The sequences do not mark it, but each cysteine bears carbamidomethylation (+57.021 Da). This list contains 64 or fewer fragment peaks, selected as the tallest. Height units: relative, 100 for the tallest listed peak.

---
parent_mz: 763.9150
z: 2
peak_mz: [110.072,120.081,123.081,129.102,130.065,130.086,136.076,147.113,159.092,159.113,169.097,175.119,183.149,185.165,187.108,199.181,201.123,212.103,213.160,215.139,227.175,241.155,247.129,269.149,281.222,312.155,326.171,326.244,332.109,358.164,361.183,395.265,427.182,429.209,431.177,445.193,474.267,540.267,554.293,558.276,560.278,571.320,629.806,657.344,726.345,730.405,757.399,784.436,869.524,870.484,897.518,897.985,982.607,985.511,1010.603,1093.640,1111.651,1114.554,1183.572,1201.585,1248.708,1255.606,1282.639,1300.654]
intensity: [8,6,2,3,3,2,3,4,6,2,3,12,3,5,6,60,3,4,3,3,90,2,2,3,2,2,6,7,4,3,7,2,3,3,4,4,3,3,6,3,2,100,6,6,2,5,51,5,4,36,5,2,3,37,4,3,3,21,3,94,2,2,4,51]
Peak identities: 159.092 -> imm(W), 159.113 -> int(VS-CO), 169.097 -> int(VS-H2O), 175.119 -> y1, 185.165 -> int(LV-CO), 187.108 -> int(VS), 199.181 -> a2, 213.160 -> int(LV), 227.175 -> b2, 326.244 -> b3, 332.109 -> int(SED), 358.164 -> int(EDL), 361.183 -> y3, 395.265 -> b4-H2O, 431.177 -> int(VSED), 445.193 -> int(SEDL), 474.267 -> y4, 554.293 -> y5-NH3, 571.320 -> y5, 657.344 -> b6, 757.399 -> y6, 870.484 -> y7, 985.511 -> y8, 1114.554 -> y9, 1183.572 -> y10-H2O, 1201.585 -> y10, 1282.639 -> y11-H2O, 1300.654 -> y11
Top hit: LLVSEDLWPLGER, almost certain
PTMs: none
Formula: C70H111N17O21
Calculated monoisotopic mass: 1525.8140 Da
Backbone bonds with an ion: 10 of 12
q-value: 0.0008
Precursor neutral mass: 1525.815 Da
Order not fixed by the main ion series: G11-E12

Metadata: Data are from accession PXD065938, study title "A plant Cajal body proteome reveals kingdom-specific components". Species of origin: Nicotiana benthamiana. Conditions of this sample: material: leaf; extract: streptavidin-enriched biotinylated proteins; treatment: biotin labelling; method: Q Exactive HF, top7; pooled peak list. For digestion, trypsin was used. Processing: isotope clusters collapsed and converted to charge 1; other peaks left as measured.